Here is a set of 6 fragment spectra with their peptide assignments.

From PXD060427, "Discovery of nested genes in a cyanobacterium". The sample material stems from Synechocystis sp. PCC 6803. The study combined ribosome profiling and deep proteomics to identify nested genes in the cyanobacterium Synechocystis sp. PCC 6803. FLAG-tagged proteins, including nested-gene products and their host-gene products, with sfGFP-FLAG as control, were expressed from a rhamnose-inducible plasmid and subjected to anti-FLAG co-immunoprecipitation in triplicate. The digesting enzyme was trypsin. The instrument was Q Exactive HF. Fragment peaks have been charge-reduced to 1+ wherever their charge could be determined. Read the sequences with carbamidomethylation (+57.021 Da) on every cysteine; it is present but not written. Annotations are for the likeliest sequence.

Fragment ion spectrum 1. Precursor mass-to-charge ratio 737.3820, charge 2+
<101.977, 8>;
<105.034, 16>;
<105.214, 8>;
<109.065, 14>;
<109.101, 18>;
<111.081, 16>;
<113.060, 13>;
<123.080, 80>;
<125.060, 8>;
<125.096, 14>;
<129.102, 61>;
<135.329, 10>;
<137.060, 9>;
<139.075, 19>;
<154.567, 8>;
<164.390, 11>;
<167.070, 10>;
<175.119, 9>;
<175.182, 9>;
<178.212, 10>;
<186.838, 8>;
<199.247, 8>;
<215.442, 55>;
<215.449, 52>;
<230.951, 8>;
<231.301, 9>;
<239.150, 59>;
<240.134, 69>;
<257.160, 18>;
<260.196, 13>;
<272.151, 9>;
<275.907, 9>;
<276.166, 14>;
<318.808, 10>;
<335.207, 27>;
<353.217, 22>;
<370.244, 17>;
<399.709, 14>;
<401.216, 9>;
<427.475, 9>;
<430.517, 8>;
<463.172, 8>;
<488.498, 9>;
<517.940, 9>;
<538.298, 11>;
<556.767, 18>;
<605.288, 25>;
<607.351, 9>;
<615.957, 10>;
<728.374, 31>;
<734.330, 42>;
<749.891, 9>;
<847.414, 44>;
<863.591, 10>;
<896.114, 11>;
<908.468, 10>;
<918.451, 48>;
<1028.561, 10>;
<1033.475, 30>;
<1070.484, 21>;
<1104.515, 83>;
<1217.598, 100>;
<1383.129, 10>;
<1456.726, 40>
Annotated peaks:
175.119: y1 +R
276.166: y2 +T
605.288: y5 +EAE
734.330: y6 +E
847.414: y7 +I
918.451: y8 +A
1033.475: y9 +D
1104.515: y10 +A
1217.598: y11 +I
257.160: b2 +QK
370.244: b3 +I
239.150: b2-H2O
240.134: b2-NH3
353.217: b3-NH3
538.298: b5-H2O
728.374: precursor-H2O^2
Sequences that fit:
* QKIADAIEEAETR, 0.99
Monoisotopic mass: 1472.7471 Da

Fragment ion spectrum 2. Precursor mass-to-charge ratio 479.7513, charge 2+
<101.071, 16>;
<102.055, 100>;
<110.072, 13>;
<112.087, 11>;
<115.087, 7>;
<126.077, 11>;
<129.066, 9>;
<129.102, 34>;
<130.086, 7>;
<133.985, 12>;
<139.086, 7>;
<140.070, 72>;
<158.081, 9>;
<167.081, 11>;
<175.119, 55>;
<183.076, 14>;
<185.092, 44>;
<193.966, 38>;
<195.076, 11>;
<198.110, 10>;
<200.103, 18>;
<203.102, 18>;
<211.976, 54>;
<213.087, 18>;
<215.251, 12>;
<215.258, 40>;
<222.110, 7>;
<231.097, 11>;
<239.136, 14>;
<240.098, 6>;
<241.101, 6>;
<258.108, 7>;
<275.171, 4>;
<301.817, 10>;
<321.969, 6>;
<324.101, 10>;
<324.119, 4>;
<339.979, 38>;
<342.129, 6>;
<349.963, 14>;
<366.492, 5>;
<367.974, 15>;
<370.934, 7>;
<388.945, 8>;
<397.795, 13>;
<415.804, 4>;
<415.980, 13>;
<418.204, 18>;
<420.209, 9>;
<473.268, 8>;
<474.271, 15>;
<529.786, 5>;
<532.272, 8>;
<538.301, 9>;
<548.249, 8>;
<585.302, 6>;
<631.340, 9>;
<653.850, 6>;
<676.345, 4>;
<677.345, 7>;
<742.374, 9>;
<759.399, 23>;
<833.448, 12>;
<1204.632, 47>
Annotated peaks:
275.171: y3 +GAK
532.272: y5 +QE
631.340: y6 +V
759.399: y7 +Q
200.103: b2 +AQ
129.102: y1-H2O
130.086: y1-NH3
742.374: y7-NH3
183.076: b2-NH3
101.071: Q immonium
102.055: E immonium
Sequences that fit:
* AQQVQEGAK, 0.90
Monoisotopic mass: 957.4880 Da

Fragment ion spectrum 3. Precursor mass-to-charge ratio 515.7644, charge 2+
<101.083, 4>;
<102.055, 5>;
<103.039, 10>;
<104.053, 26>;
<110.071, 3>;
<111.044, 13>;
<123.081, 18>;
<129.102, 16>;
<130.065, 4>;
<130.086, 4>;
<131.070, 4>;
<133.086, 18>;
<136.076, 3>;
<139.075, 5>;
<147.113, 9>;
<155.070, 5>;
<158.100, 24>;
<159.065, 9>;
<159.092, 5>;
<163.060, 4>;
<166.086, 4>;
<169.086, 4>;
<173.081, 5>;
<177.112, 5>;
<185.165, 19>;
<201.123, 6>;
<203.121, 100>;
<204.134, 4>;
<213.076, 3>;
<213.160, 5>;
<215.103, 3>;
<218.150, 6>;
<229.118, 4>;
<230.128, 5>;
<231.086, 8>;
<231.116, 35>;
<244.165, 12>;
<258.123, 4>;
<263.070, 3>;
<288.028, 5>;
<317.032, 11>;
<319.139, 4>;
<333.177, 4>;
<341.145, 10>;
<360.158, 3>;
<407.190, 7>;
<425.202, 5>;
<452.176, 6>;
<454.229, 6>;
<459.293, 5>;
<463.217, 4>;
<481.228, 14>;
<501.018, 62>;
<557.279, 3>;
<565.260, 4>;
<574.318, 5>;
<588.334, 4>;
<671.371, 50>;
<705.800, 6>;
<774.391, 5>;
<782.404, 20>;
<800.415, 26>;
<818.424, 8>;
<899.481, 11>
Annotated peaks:
147.113: y1 +K
218.150: y2 +A
459.293: y4 +QL
574.318: y5 +D
671.371: y6 +P
800.415: y7 +E
899.481: y8 +V
231.116: b2 +MV
360.158: b3 +E
129.102: y1-H2O
130.086: y1-NH3
201.123: y2-NH3
782.404: y7-H2O
203.121: a2
229.118: VE internal
341.145: PDQ internal
454.229: PDQL internal
102.055: E immonium
104.053: M immonium
Sequences that fit:
* MVEPDQLAK, 0.99
Monoisotopic mass: 1029.5165 Da

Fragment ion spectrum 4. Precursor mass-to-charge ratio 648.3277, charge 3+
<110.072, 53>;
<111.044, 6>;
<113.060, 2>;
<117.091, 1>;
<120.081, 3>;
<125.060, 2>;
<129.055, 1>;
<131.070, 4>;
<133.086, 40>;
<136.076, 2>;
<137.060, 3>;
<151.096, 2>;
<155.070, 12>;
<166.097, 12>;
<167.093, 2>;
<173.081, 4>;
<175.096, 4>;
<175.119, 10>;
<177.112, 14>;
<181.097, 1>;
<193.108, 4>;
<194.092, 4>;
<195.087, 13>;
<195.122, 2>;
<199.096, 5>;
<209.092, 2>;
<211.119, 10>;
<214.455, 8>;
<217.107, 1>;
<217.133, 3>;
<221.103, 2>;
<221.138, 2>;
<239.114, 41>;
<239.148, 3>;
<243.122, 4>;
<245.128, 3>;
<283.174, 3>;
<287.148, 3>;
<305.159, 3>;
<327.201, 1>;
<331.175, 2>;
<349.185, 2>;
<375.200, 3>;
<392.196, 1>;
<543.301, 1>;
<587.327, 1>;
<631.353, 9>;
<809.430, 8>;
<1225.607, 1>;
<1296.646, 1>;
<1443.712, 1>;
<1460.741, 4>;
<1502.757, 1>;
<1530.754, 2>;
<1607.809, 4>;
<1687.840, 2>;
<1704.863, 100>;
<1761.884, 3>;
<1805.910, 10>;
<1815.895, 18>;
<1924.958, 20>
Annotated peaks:
175.119: y1 +R
809.430: y6
1460.741: y11
1607.809: y12 +F
1704.863: y13 +P
1805.910: y14 +T
239.114: b2 +HT
1225.607: y9-NH3
1296.646: y10-NH3
1443.712: y11-NH3
1687.840: y13-NH3
221.103: b2-H2O
211.119: a2
217.133: PF-CO internal
245.128: PF internal
392.196: PFF internal
110.072: H immonium
120.081: F immonium
136.076: Y immonium
Sequences that fit:
* HTPFFANYRPQFYVR, 0.90
Monoisotopic mass: 1941.9638 Da

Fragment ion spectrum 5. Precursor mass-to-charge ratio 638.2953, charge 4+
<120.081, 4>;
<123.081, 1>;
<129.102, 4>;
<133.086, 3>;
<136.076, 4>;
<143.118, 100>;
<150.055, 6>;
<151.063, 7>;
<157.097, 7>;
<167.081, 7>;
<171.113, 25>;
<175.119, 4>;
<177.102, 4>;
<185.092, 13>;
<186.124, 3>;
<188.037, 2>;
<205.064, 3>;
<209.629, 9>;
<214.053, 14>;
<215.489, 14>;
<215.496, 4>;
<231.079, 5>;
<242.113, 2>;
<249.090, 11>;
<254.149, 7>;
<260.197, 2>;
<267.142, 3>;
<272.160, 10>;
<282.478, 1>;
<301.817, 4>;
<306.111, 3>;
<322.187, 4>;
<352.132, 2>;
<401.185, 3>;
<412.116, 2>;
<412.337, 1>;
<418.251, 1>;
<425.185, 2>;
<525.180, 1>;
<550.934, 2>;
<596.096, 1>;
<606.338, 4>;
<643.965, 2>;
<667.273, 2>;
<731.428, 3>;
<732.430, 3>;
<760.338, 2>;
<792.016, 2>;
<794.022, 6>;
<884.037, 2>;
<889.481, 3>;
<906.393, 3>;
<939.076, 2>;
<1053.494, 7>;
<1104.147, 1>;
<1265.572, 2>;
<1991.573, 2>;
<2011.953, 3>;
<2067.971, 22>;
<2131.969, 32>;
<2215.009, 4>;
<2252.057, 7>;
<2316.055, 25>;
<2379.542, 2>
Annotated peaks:
175.119: y1 +R
418.251: y3 +RS
209.629: y3^2
267.142: y4^2 +D
1053.494: y8
2131.969: y17
760.338: y18^3 +M[Oxidation]
794.022: y19^3 +T
171.113: b2 +GI
272.160: b3 +T
906.393: y14-NH3^2
2067.971: y17-CH4SO
2215.009: y18-CH4SO
2316.055: y19-CH4SO
254.149: b3-H2O
401.185: b4-H2O
143.118: a2
205.064: M[Oxidation]G internal
231.079: TM[Oxidation]-H2O internal
249.090: TM[Oxidation] internal
306.111: TM[Oxidation]G internal
352.132: M[Oxidation]GF internal
120.081: F immonium
136.076: Y immonium
Sequences that fit:
* GITM[Oxidation]GFVDLM[Oxidation]REDYVEEDRSR, 0.90
Monoisotopic mass: 2549.1526 Da

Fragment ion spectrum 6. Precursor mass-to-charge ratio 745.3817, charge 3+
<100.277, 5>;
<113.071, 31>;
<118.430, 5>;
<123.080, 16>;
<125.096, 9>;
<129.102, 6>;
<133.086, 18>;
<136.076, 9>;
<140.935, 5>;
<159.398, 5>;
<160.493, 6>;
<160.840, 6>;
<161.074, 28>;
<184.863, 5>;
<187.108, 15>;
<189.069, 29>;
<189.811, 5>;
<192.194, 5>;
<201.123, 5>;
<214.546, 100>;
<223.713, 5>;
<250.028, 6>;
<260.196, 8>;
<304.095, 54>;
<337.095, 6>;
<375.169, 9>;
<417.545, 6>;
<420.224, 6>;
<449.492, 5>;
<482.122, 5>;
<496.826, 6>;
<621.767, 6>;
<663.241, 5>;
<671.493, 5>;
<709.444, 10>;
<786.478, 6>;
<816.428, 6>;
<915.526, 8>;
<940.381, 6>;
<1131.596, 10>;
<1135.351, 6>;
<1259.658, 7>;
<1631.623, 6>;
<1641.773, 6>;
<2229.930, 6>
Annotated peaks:
260.196: y2 +LK
786.478: y7
915.526: y8 +E
1131.596: y10 +TD
1259.658: y11 +Q
816.428: y15^2
189.069: b2 +GM
304.095: b3 +D
129.102: y1-H2O
161.074: a2
Sequences that fit:
* GMDVSIITSAQTDEEGRALLK, 0.90
Monoisotopic mass: 2233.1260 Da